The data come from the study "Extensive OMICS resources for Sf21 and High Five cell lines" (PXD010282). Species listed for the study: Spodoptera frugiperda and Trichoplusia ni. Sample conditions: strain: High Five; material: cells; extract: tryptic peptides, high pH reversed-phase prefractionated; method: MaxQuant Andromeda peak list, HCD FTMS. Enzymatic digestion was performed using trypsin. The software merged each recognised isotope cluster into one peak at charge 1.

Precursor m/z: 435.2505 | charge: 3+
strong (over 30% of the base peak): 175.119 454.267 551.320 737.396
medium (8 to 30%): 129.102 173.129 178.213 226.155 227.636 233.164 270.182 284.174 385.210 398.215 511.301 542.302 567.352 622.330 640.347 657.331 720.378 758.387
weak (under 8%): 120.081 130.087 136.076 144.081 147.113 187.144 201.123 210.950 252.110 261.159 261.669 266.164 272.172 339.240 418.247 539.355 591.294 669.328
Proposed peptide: PKLDIPELNHK 99%
Formula: C59H98N16O17 | Theoretical neutral mass: 1302.7296 Da | Precursor error: +0.1 ppm | Matched intensity: 59% | Cleavages seen: 9 of 10 | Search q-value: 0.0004 | Species: Trichoplusia ni | Measured neutral mass: 1302.730 Da | Stretches of unproven order: P1-K2
Annotation:
- y_6, 737.396
- b_4, 454.267
- y_1-H2O, 129.102
- y_5, 640.347
- y_2, 284.174
- y_4, 511.301
- b_4^2, 227.636
- b_2, 226.155
- b_5, 567.352
- y_5-H2O, 622.330
- y_3, 398.215
- y_6-NH3, 720.378
- y_1, 147.113
- int(NH), 252.110
- b_3, 339.240
- int(PELNH), 591.294
- a_5, 539.355
- y_1-NH3, 130.087
- y_2-H2O, 266.164